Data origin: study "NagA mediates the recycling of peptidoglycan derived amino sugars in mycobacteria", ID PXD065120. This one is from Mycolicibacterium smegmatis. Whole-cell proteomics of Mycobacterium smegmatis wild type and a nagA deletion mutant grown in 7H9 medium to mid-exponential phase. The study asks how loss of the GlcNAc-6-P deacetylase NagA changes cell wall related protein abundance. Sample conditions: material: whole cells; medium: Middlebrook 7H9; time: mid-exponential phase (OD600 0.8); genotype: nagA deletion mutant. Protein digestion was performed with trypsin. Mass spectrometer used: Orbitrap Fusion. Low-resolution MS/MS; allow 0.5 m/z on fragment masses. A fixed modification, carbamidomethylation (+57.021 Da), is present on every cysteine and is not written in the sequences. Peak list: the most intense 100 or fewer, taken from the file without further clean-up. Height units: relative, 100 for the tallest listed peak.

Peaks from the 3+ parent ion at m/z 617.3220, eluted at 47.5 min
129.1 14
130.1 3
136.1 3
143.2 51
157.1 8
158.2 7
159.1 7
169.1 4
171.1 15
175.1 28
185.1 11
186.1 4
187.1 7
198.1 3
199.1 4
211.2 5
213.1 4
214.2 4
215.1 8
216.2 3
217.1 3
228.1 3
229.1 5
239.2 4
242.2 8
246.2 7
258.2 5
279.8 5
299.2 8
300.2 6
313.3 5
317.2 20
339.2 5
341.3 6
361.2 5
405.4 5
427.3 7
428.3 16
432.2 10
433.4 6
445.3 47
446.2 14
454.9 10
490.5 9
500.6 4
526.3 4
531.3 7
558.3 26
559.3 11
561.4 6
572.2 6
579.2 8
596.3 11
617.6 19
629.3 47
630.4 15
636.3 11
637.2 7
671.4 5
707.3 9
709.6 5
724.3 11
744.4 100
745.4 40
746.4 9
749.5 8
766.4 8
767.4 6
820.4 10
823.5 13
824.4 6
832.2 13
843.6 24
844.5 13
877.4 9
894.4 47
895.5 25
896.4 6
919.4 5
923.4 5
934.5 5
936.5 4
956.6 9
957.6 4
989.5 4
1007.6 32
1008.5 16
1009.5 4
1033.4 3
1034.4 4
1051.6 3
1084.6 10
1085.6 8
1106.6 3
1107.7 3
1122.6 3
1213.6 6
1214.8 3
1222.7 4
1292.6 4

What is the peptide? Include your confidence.
AVQSNHEGALVDAIQAAR
Reliability: 0.99

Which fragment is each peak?
744.4 → y7
143.2 → a2
445.3 → y4
894.4 → b9
629.3 → y6
745.4 → y7 iso1
1007.6 → b10
175.1 → y1
558.3 → y5
895.5 → b9 iso1
843.6 → y8
317.2 → y3
1008.5 → b10 iso1
428.3 → y4-NH3
630.4 → y6 iso1
171.1 → b2
446.2 → y4 iso1
823.5 → b8
844.5 → y8 iso1
559.3 → y5 iso1
1084.6 → y11
877.4 → b9-NH3
956.6 → y9
157.1 → y1-H2O
299.2 → b3
766.4 → b7
1085.6 → y11 iso1
427.3 → y4-H2O
246.2 → y2
824.4 → b8 iso1
1213.6 → y12
229.1 → y2-NH3
1292.6 → b13
957.6 → y9 iso1
989.5 → b10-H2O
228.1 → y2-H2O
1106.6 → b11
1214.8 → y12 iso1

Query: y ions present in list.
y1, y2, y3, y4, y5, y6, y7, y8, y9, y11 and y12.

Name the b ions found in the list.
b2, b3, b7, b8, b9, b10, b11 and b13.